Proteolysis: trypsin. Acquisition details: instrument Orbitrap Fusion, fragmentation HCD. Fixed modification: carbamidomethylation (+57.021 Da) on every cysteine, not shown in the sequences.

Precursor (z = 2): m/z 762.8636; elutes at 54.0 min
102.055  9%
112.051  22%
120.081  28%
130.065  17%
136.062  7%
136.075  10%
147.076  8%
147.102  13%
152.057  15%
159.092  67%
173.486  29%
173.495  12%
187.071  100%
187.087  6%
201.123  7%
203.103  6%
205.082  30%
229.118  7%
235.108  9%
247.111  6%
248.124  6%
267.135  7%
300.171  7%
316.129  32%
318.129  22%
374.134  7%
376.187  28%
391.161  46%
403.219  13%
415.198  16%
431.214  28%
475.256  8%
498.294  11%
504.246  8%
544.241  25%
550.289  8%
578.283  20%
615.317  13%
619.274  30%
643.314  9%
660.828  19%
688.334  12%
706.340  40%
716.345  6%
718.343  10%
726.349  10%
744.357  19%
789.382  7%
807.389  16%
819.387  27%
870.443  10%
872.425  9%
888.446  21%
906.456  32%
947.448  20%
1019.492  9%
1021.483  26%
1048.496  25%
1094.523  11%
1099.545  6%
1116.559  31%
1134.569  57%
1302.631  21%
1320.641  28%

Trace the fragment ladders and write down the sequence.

In neutral form, the 2+ precursor at m/z 762.8636 has a mass of 1523.713 Da.

Series: y; read from: C-terminus; start: water plus a proton (19.018):
y? 205.082: +186.064 = a mass that would fit W, or A + D, or E + G
y? 391.161: +186.079 = W
y? 504.246: +113.085 = L/I
y? 619.274: +115.028 = D
y? 718.343: +99.069 = V
y? 819.387: +101.044 = T
y? 947.448: +128.061 = Q
y? 1094.523: +147.075 = F
The last y ion falls 430.20 short of MH+, which corresponds to a stretch of undetermined residues

b-ion series, N-terminus onward, starting at 1.007 (a proton):
b2 203.103: +202.096 = a mass that would fit A + M, or T + T
b3 318.129: +115.026 = D
b4 431.214: +113.085 = L/I
b5 578.283: +147.069 = F
b6 706.340: +128.057 = Q
b7 807.389: +101.049 = T
b8 906.456: +99.067 = V
b9 1021.483: +115.027 = D
b10 1134.569: +113.086 = L/I
b11 1320.641: +186.072 = W
Between the last b ion and the whole peptide (MH+ - H2O): 186.07 = a mass that would fit W, or A + D, or E + G

That gives <202.096>DLFQTVDLW<186.064>; these steps do not settle the rest. Read L as L or I.

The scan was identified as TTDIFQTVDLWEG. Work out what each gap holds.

The gap of 202.096 is TT, calculated 202.095.
The gap of 186.064 is EG, calculated 186.064.
The whole peptide comes to 1523.714 Da, against 1523.713 measured.

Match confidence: 99%
Fragment matches: y2-H2O (187.071) | imm. W (159.092) | b10 (1134.569) | y3 (391.161) | b6 (706.340) | b8 (906.456) | int. WE (316.129) | b10-H2O (1116.559) | y2 (205.082) | y5 (619.274) | int. DIF (376.187) | b11 (1320.641) | b4 (431.214) | imm. F (120.081) | y7 (819.387) | b9 (1021.483) | int. DLWE (544.241) | b3 (318.129) | b8-H2O (888.446) | b11-H2O (1302.631) | b5 (578.283) | y8 (947.448) | int. DLW (415.198) | b7 (807.389) | a4 (403.219) | b6-H2O (688.334) | y9 (1094.523) | y6 (718.343) | imm. E (102.055) | a5 (550.289) | y4 (504.246) | int. TV (201.123) | int. LW (300.171) | int. DI (229.118) | b7-H2O (789.382) | b2 (203.103)